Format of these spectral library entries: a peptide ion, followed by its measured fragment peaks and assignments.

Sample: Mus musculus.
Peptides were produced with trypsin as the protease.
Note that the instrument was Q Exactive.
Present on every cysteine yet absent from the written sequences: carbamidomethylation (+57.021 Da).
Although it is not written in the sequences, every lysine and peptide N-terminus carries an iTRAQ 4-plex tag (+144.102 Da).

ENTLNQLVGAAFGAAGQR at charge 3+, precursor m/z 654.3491
101.0710(8) = Imm-Q
120.0810(20) = Imm-F
129.0660(4) = internal GA
132.0770(6)
136.0760(9)
157.0970(4) = internal VG
158.0930(4) = y1-NH3
175.1190(17) = y1
186.0880(4) = internal GQ
191.1180(4)
200.1030(6) = internal GAA
226.0830(6)
228.1340(7) = internal LN
243.1090(13) = internal NQ
257.1250(4) = internal AGQ
274.1520(5) = b1
276.1340(6) = internal AFG
286.1520(4) = y2-NH3
287.6700(6)
291.2150(8)
301.6670(13)
321.7130(6)
326.1460(5)
343.1730(6) = y3-NH3
358.6890(15)
360.1990(12) = y3
367.2020(12)
388.1950(6) = b2
414.2080(10) = y4-NH3
422.7180(44)
426.7810(5)
431.2360(13) = y4
445.2170(4)
456.7500(5)
471.2330(20) = b3-H2O
479.2610(20)
483.8030(25)
489.2430(40) = b3
502.2740(12) = y5
528.7950(5)
540.3460(4)
542.2690(5) = y6-NH3
557.3050(6)
558.3010(10)
559.2960(62) = y6
574.3330(6) = a4
584.3140(11) = b4-H2O
602.3260(43) = b4
642.4190(7)
706.3640(52) = y7
715.4500(5)
716.3710(44) = b5
733.3980(15)
777.4010(32) = y8
816.4350(7) = a6
827.4040(10) = b6-NH3
843.4290(4)
844.4290(100) = b6
848.4390(14) = y9
905.4600(92) = y10
940.4870(5) = b7-NH3
957.5140(25) = b7
966.5990(4)
1004.5280(33) = y11
Estimated probability: 0.99

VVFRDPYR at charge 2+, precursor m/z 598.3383
110.0710(12)
112.0870(5) = Imm-R-NH3
120.0810(4) = Imm-F
133.0430(4)
136.0760(19) = Imm-Y
145.1080(40) = cleaved tag
158.0920(12) = y1-NH3
159.0920(12)
163.1180(6)
171.0760(7)
175.1190(76) = y1
199.0710(14)
206.0920(4)
216.1820(8) = a1
230.1990(5)
233.1290(7) = internal PY-CO
244.1780(14) = b1
246.1560(5)
258.1080(4)
258.1930(7)
261.1240(4) = internal PY
274.1530(5)
291.2140(21)
315.2150(5)
321.1550(16) = y2-NH3
338.1820(7) = y2
343.2460(7) = b2
348.2360(7)
381.2210(4) = b5 2+
400.3040(4)
405.2590(7)
417.2220(4) = y3-H2O
418.2070(11) = y3-NH3
428.2990(6)
430.2770(4)
435.2350(100) = y3
437.2500(29)
490.3160(4) = b3
502.2630(14)
568.3230(11)
573.2990(7)
589.8260(11) = precursor-NH3 2+
629.3880(6) = b4-NH3
644.3400(6)
646.4160(12) = b4
668.2990(5)
689.4580(21)
694.3520(24)
740.2730(4)
744.4170(15) = b5-NH3
759.3640(23)
761.4430(59) = b5
767.3680(7)
809.3760(10)
880.4540(4)
892.4710(4)
935.4730(6) = y7-NH3
938.4200(18)
951.4900(16)
993.5670(9)
1034.5439(10)
1050.4060(4)
1050.5570(16)
1051.4990(37)
Estimated probability: 0.99

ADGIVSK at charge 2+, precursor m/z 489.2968
110.0710(12)
126.0550(12)
138.0550(16)
144.0660(16)
145.0970(4)
145.1080(37) = cleaved tag
158.0930(7)
163.1170(10)
168.0660(4)
175.1190(18)
186.0760(10)
187.1080(4) = internal VS
188.1510(20) = a1
204.0870(4)
207.1240(4)
216.1460(16) = b1
228.1830(6)
232.1410(9)
235.1190(16)
239.1140(4)
244.0930(6)
257.1240(7)
259.1880(5)
286.1390(6) = internal DGI
291.2150(57) = y1
292.1780(5)
311.1710(4)
314.1720(15)
316.1500(6)
329.1820(7)
331.1730(35) = b2
336.1670(9)
354.1770(12)
357.1770(7)
360.2360(6) = y2-H2O
369.1590(9)
378.2470(100) = y2
378.6940(8)
388.1950(44) = b3
402.2470(5)
404.2980(5)
421.2200(12)
460.2530(14)
473.2850(37) = a4
477.3160(72) = y3
480.2930(8) = precursor-H2O 2+
491.2390(7)
501.2790(53) = b4
517.3100(11)
518.2740(9)
573.3370(6)
590.4030(9) = y4
600.3480(17) = b5
604.3250(4)
646.3530(8)
647.4210(50) = y5
705.3810(5)
745.4220(14) = y6-NH3
762.4490(32) = y6
774.3910(5)
806.4180(4)
815.4250(7)
832.4510(51)
833.4850(72)
Estimated probability: 0.99